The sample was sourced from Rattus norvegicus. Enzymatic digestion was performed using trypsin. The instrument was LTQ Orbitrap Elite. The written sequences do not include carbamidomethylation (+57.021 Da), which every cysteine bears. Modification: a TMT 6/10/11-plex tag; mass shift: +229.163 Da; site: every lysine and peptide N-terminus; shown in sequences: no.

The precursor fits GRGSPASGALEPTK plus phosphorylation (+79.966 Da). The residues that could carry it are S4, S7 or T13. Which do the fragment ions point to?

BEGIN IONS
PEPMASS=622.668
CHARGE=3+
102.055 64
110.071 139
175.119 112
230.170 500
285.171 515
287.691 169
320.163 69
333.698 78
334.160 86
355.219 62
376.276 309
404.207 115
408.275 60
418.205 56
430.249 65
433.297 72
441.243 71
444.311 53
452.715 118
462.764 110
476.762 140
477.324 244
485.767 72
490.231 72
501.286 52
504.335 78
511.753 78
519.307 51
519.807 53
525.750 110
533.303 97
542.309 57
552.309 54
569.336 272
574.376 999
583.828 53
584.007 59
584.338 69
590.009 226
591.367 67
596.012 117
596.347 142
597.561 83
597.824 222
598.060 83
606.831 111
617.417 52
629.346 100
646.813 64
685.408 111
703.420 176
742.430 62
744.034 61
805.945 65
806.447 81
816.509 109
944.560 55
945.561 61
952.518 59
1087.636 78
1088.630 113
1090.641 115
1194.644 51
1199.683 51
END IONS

Answer: S4 (GRGS(ph)PASGALEPTK). The assignment to S4 agrees with b4++ at 334.160, b6++ at 418.205 and y10+ at 1199.683, while the assignment to S7 does not. Checked against y2+ at 477.324, y3+ at 574.376 and y4+ at 703.420: S4 fits, no fit for T13.

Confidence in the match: 99%
Fragment ions:
mz,ion
376.276,y1+
477.324,y2+
574.376,y3+
287.691,y3++
703.420,y4+
816.509,y5+
944.560,y7+
1199.683,y10+
334.160,b4++
418.205,b6++
490.231,b8++
525.750,b9++
646.813,b11++
685.408,y4-H2O+
569.336,b4-H3PO4+
285.171,b4-H3PO4++
333.698,b5-H3PO4++
452.715,b7-H2O++
441.243,b8-H3PO4++
952.518,b9-H3PO4+
476.762,b9-H3PO4++
533.303,b10-H3PO4++
1194.644,b11-H3PO4+
597.824,b11-H3PO4++
590.009,parent-H3PO4+++
102.055,E immonium
230.170,whole tag
945.561,y7+ isotope